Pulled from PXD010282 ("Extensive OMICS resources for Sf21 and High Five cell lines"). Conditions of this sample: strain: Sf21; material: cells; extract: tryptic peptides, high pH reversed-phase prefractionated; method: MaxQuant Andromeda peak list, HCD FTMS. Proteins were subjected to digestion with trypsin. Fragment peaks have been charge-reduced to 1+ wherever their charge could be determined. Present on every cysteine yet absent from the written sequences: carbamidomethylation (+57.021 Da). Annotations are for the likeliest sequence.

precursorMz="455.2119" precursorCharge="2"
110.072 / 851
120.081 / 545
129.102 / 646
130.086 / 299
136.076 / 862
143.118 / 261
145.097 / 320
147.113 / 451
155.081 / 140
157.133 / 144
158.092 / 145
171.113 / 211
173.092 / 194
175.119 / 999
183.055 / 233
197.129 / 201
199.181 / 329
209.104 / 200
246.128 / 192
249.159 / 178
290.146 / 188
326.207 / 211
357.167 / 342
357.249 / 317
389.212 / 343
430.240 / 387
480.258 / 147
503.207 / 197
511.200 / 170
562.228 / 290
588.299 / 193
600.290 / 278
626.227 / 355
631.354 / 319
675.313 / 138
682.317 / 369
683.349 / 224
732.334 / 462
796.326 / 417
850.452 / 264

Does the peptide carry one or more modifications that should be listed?
Yes: oxidation on M6.

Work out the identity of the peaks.
147.11 [y(1)]; 511.20 [y(4)]; 626.23 [y(5)]; 796.33 [y(7)]; 171.11 [b(2)]; 129.10 [y(1)-H2O]; 130.09 [y(1)-NH3]; 562.23 [y(5)-CH4SO]; 675.31 [y(6)-CH4SO]; 732.33 [y(7)-CH4SO]; 143.12 [a(2)]

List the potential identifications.
LGIDCM[Oxidation]GK
Match confidence: confident, 99%
Competing matches: none in contention

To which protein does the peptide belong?
T-complex protein 1 subunit epsilon (LOC118279920, A0A9R0F2X2, Spodoptera frugiperda), residues 490 to 497.

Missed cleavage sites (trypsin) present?
It has none.

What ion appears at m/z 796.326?
m/z: 796.326 | Ion: y(7) | Description: the last 7 residues (GIDCMGK), charge 1+

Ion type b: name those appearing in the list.
b2.